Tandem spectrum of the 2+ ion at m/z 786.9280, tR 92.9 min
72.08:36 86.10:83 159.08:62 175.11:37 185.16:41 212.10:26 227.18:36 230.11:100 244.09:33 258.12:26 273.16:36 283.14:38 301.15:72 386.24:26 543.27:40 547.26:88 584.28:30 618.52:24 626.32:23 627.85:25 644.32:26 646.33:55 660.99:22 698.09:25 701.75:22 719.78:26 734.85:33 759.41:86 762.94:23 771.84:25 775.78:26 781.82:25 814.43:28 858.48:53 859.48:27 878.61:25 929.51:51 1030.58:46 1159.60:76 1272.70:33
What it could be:
- SAAALETAVLVDWAR, secure
Modified residues: none
Monoisotopic mass: 1571.8308 Da
Mass error: +6.8 ppm
Share of listed intensity explained: 69%
Backbone bonds with an ion: 10 of 14
Neutral mass: 1571.841 Da
Specificity: one end was not made by the enzyme
Peaks accounted for: imm V at 72.08, imm L/I at 86.10, b2 at 159.08, b3-18 at 212.10, b3 at 230.11, internal-WA at 258.12, a4 at 273.16, b4-18 at 283.14, b4 at 301.15, b6 at 543.27, y4 at 547.26, b7-18 at 626.32, y11-18^2 at 627.85, b7 at 644.32, y5 at 646.33, y6 at 759.41, b9 at 814.43, y7 at 858.48, y8 at 929.51, y9 at 1030.58, y10 at 1159.60, y11 at 1272.70

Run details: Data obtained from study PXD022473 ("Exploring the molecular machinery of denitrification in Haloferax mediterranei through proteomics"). Origin (species): Haloferax mediterranei ATCC 33500. Experimental condition: strain: R-4 (ATCC 33500); material: membrane fraction (detergent micelles); genotype: wild type; treatment: anaerobic with 50 mM nitrate (denitrifying); time: 6 days anaerobic incubation; medium: 20% salt water with 0.5% yeast extract; extract: Triton X-100 solubilised membrane proteins; method: reversed-phase peptide LC, positive ESI QTOF, Auto MS/MS. Protease: trypsin. Fragmentation by CID.